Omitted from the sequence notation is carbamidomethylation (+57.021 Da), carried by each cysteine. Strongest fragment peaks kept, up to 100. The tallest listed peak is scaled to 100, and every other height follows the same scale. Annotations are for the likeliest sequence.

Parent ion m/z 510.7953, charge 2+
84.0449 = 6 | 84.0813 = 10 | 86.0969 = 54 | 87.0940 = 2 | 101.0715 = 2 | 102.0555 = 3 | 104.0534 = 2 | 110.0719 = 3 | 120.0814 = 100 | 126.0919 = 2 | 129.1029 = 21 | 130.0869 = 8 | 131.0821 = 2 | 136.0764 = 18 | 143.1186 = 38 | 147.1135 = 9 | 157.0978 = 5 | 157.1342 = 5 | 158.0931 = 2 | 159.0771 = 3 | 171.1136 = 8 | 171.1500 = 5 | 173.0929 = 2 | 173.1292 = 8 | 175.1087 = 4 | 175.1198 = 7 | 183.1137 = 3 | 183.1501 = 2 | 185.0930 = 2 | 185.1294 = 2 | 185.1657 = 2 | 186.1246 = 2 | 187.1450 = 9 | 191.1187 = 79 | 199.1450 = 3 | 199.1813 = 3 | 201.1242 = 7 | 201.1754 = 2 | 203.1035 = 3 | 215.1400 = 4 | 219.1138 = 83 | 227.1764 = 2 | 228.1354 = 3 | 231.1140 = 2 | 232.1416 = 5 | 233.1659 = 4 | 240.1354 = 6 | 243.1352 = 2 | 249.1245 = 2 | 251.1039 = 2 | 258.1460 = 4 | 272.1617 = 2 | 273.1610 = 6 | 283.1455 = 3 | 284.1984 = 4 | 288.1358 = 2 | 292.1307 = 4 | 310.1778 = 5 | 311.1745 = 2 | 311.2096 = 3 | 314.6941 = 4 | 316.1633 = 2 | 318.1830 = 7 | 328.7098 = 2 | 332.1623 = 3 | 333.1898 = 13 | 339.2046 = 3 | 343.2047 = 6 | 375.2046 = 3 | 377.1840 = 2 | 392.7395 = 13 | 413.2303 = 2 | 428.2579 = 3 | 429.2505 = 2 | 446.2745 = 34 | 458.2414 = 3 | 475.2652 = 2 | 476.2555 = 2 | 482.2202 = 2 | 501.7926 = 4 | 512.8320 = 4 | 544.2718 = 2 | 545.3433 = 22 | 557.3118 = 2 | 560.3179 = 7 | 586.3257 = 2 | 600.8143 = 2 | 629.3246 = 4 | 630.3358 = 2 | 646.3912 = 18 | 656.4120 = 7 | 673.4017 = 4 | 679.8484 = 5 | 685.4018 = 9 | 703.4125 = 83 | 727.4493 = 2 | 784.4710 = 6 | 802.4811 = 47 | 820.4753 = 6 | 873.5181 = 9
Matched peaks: 175.1198 = y1 +R, 703.4125 = y6, 802.4811 = y7 +V, 873.5181 = y8 +A, 219.1138 = b2 +FA, 318.1830 = b3 +V, 545.3433 = b5 +VK, 158.0931 = y1-NH3, 458.2414 = y4-H2O, 685.4018 = y6-H2O, 343.2047 = y6-H2O^2, 784.4710 = y7-H2O, 392.7395 = y7-H2O^2, 428.2579 = y8-H2O^2, 191.1187 = a2, 501.7926 = precursor-H2O^2, 143.1186 = AV-CO internal, 171.1136 = AV internal, 171.1500 = VV-CO internal, 173.0929 = TA internal, 199.1450 = VV internal, 240.1354 = KE-H2O internal, 258.1460 = KE internal, 84.0449 = Imm-E-H2O, 84.0813 = Imm-K-NH3, 102.0555 = Imm-E, 120.0814 = Imm-F
Likeliest peptide: FAVVKETAR (0.90)
Formula: C46H77N13O13; Calculated mass: 1019.5764 Da; Matched intensity: 60%; Measured neutral mass: 1019.576 Da

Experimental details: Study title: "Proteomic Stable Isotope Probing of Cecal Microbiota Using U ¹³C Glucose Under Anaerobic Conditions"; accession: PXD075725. Experimental condition: organism: mouse cecal microbiota; treatment: 100% U-13C glucose labelling; medium: deoxygenated M9 medium with 0.3 g/L sodium thioglycolate; setting: anaerobic incubation. The protein sample was treated with trypsin for digestion. MS2 spectra: HCD, acquired on Orbitrap Fusion Lumos.